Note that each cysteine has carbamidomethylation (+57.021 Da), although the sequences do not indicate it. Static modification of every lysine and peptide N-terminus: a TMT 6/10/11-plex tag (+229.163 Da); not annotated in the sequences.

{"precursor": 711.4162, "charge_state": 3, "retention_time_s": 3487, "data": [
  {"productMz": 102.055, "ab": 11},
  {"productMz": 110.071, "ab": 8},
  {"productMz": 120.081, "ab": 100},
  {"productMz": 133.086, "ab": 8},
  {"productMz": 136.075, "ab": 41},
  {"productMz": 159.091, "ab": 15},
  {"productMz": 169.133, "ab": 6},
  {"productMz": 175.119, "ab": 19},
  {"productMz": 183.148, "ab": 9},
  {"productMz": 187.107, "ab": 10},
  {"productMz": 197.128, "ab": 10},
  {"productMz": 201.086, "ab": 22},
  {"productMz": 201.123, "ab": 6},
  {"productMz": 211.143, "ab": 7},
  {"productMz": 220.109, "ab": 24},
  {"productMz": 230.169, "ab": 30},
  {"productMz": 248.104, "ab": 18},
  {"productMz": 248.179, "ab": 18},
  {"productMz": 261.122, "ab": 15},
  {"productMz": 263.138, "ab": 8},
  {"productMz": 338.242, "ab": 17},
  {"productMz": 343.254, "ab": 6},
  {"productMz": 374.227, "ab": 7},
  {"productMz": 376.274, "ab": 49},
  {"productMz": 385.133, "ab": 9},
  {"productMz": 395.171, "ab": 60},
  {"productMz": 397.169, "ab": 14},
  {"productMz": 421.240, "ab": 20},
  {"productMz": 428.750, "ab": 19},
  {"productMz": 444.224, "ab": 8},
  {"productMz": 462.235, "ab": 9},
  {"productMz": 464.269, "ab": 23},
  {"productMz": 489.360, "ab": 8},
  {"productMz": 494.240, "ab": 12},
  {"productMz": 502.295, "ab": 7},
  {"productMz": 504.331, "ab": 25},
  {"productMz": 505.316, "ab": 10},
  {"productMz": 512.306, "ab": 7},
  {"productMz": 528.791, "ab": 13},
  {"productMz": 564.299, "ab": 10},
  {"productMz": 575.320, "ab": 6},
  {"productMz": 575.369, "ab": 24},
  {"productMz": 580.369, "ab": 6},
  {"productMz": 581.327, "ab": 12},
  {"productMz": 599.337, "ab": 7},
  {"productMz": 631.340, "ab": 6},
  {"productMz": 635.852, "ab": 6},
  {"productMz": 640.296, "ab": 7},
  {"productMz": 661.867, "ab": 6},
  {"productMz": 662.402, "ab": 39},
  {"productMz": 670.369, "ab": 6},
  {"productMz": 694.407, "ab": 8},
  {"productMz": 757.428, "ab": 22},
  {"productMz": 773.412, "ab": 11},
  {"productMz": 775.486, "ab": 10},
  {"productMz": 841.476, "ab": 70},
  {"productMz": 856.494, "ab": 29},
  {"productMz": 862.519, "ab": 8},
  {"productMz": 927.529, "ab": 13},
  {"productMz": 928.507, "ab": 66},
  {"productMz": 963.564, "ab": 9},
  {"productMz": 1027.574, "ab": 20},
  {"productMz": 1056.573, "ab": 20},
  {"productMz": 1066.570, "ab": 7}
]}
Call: IIDDAVAELTSLSAQK
Conf.: high, 99%
Competing matches: none close
Molecular formula: C88[13C]8H164N20[15N]2O31
Mass error: +5.9 ppm
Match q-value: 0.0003
Protein match: Large ribosomal subunit protein uL5 (rplE, A0A6P1ZE47)
Observed mass: 2131.227 Da
Residues whose order the peaks leave open: I2-A5
Peak annotations: y1 at 376.274; y2 at 504.331; y3 at 575.369; y4 at 662.402; y5 at 775.486; y6 at 862.519; y7 at 963.564; b1 at 343.254; b5 at 757.428; b6 at 856.494; b7 at 927.529; b8 at 1056.573; E immonium at 102.055; whole tag at 230.169

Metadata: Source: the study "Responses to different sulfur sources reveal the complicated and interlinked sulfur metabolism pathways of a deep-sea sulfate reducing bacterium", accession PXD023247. The sample comes from Oceanidesulfovibrio marinus. Recorded for this sample: run type: fraction series; strain: CS1; material: cells. The protease used was trypsin. Which instrument and fragmentation? Q Exactive Plus and HCD.